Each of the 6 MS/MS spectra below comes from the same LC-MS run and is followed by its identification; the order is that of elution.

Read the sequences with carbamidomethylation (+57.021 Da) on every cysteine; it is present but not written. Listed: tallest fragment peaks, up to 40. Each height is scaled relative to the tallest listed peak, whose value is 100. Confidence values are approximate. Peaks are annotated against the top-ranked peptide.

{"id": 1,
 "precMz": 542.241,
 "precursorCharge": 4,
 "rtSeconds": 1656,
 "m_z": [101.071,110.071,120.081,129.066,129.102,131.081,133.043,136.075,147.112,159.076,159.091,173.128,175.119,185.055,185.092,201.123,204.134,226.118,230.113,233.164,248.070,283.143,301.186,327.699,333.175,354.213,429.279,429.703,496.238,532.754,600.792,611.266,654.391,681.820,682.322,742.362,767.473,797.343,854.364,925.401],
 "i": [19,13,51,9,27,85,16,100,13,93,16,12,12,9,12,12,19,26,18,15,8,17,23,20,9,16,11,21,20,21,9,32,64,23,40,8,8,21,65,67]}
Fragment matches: 136.075 [immonium Y] | 654.391 [y6] | 129.102 [y1-H2O] | 301.186 [y3] | 327.699 [y6++] | 204.134 [y2] | 101.071 [immonium Q] | 354.213 [int PQK] | 133.043 [immonium C(cam)] | 147.112 [y1] | 110.071 [immonium H] | 429.279 [y4] | 767.473 [y7]
Putative peptide: DNDDHTYSCQYLPQKPGK
Confidence in the match: 90%

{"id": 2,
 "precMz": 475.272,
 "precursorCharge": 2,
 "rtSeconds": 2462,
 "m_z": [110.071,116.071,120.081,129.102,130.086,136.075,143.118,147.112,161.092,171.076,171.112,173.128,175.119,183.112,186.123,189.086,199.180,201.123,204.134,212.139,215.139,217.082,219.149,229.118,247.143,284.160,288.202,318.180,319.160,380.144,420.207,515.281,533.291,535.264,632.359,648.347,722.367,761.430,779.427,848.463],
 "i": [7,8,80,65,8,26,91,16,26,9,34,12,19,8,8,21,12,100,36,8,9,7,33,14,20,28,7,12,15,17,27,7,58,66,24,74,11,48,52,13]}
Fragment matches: 143.118 [a2] | 120.081 [immonium F] | 129.102 [y1-H2O] | 533.291 [y5] | 779.427 [y7] | 204.134 [y2] | 171.112 [b2] | 219.149 [int VF-CO] | 420.207 [y4] | 632.359 [y6] | 247.143 [int VF] | 147.112 [y1] | 319.160 [y3] | 318.180 [b3] | 215.139 [int LT] | 186.123 [y2-H2O] | 130.086 [y1-NH3] | 515.281 [y5-H2O] | 217.082 [int TD]
Putative peptide: AVFVLTDGK
Confidence in the match: 99%
Likely also present: TSLLSCIR/2 at m/z 475.26, with 175.119 [y1] | 189.086 [b2] | 288.202 [y2] | 535.264 [y4] | 648.347 [y5] | 761.430 [y6] | 848.463 [y7]

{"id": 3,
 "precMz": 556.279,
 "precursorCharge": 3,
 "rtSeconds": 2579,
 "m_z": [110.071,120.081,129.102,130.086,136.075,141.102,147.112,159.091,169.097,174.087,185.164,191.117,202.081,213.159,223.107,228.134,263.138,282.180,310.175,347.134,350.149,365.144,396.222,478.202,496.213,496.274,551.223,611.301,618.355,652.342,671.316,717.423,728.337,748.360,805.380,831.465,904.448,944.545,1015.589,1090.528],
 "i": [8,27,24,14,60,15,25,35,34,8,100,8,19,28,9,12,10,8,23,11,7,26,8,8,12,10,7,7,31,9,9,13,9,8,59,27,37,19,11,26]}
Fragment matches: 185.164 [a2] | 136.075 [immonium Y] | 805.380 [y7] | 904.448 [y8] | 159.091 [immonium W] | 213.159 [b2] | 1090.528 [y9] | 365.144 [int NSY] | 147.112 [y1] | 129.102 [y1-H2O] | 310.175 [y2] | 202.081 [int NS] | 130.086 [y1-NH3] | 228.134 [int LN] | 347.134 [int NSY-H2O] | 496.274 [y4] | 263.138 [int VY] | 396.222 [b4-H2O] | 748.360 [y6] | 174.087 [int NS-CO] | 110.071 [immonium H] | 611.301 [y5] | 551.223 [int NSYW] | 350.149 [int YW]
Putative peptide: VLNSYWVGHDSVYK
Confidence in the match: 99%

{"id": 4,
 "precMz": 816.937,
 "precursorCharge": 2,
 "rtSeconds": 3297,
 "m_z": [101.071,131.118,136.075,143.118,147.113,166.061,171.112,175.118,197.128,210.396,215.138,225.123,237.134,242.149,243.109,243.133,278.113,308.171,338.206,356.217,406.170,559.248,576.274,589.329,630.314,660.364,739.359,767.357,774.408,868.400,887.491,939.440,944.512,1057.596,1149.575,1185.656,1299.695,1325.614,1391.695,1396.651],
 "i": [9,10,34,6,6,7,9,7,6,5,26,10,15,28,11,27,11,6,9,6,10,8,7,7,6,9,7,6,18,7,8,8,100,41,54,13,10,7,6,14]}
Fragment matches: 1149.575 [y11] | 136.075 [immonium Y] | 243.133 [b2] | 215.138 [a2] | 225.123 [b2-H2O] | 101.071 [immonium Q] | 338.206 [b3-H2O] | 939.440 [y9] | 739.359 [y7] | 868.400 [y8] | 356.217 [b3] | 630.314 [y12-H2O++] | 147.113 [y1]
Putative peptide: EILQPLAESYAAEAK
Confidence in the match: 90%

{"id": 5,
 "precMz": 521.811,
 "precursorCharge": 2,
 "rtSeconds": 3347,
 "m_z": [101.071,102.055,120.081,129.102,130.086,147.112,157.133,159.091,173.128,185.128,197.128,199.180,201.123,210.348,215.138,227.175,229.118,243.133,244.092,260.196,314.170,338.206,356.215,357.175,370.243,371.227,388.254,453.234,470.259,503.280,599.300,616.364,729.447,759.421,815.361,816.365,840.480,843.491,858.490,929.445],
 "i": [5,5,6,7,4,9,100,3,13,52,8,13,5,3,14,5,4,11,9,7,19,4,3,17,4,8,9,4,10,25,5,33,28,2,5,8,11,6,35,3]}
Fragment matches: 157.133 [a2] | 185.128 [b2] | 858.490 [y7] | 616.364 [y5] | 729.447 [y6] | 503.280 [y4] | 314.170 [b3] | 357.175 [int LDQ] | 215.138 [int LE-CO] | 199.180 [int IL-CO] | 243.133 [int LE] | 840.480 [y7-H2O] | 470.259 [int ILDQ] | 147.112 [y1] | 244.092 [int DQ] | 388.254 [y3] | 371.227 [y3-NH3] | 129.102 [y1-H2O] | 260.196 [y2] | 201.123 [int LD-CO] | 102.055 [immonium E] | 227.175 [int IL] | 101.071 [immonium Q] | 229.118 [int LD] | 130.086 [y1-NH3] | 370.243 [y3-H2O] | 338.206 [int LEI-H2O] | 356.215 [int LEI]
Putative peptide: ALEILDQIK
Confidence in the match: 99%

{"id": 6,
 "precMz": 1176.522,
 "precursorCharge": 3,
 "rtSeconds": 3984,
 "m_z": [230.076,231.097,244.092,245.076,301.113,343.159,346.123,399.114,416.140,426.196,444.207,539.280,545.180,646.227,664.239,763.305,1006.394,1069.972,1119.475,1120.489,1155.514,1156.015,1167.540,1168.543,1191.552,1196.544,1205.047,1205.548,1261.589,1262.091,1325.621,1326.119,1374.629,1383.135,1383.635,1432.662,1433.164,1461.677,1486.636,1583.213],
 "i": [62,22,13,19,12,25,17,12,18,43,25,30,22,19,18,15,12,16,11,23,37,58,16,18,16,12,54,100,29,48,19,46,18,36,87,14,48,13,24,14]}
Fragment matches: 1205.548 [b22++ isotope] | 1383.635 [b25++ isotope] | 230.076 [b2] | 1156.015 [b21++ isotope] | 1205.047 [b22++] | 1262.091 [b23++ isotope] | 1433.164 [b26++ isotope] | 1326.119 [b24++ isotope] | 426.196 [b4-H2O] | 1155.514 [b21++] | 1383.135 [b25++] | 539.280 [b5-H2O] | 1261.589 [b23++] | 444.207 [b4] | 343.159 [b3] | 231.097 [y2-H2O] | 245.076 [int ED] | 646.227 [y6-H2O] | 1325.621 [b24++] | 1374.629 [b25-NH3++] | 664.239 [y6] | 1168.543 [b10 isotope] | 416.140 [int GNED] | 346.123 [y3-H2O] | 1167.540 [b10] | 763.305 [y7] | 1432.662 [b26++] | 244.092 [int QD] | 301.113 [int GNE] | 1006.394 [y9] | 1196.544 [b22-NH3++] | 1119.475 [y10]
Putative peptide: DNLTLWTADHPSEEADRGETAVLQDVGNEDET
Confidence in the match: 90%

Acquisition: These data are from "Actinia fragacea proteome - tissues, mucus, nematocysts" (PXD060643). The sample was obtained from Actinia fragacea. The sample: material: nematocysts; extract: SDT buffer protein extract, trypsin digest. The peptides result from digestion with trypsin. Acquisition was done on Q Exactive HF.